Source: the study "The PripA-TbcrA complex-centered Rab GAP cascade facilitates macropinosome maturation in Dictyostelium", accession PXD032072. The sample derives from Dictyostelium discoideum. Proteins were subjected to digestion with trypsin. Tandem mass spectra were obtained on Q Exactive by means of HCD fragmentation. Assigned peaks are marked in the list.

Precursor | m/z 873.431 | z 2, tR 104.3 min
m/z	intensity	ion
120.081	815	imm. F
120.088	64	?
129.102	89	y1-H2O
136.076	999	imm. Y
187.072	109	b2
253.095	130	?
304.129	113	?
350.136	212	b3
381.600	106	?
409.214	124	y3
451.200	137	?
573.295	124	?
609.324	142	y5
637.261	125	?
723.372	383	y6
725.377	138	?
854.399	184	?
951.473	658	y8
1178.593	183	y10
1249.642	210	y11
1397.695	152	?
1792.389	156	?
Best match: EGYFANIDINSLFDK
Chance of being right: 0.99
Modifications: none
Monoisotopic mass: 1744.8308 Da
Matched intensity: 73%
Taxon: Dictyostelium discoideum
Precursor neutral mass: 1744.847 Da
Residues whose order the peaks leave open: E1-G2, N6-I7, D8-I9, S11-L12, F13-K15